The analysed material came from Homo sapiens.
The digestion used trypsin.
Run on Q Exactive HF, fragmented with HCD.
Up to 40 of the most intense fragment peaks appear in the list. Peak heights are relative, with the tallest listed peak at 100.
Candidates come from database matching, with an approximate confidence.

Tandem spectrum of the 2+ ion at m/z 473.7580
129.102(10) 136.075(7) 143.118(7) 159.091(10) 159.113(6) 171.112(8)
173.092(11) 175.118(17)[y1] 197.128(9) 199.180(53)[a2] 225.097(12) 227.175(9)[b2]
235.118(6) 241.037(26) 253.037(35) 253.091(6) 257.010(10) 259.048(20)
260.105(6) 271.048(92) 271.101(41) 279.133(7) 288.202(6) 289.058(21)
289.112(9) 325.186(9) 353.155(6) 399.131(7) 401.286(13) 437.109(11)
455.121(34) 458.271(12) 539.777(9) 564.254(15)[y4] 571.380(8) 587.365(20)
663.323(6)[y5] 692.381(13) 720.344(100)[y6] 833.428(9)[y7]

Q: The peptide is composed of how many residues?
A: Residues: 8.

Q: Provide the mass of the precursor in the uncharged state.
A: 945.501 Da, from (m/z − 1.00728) × 2.

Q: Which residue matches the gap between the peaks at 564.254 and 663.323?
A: Difference 99.069, in line with valine (V) (residue mass 99.068).

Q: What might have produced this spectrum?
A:
* LIGVC[Carbamidomethyl]TQR - firm

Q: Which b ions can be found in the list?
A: b2.

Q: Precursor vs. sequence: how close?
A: Calc. m/z 473.7606, error -5.4 ppm.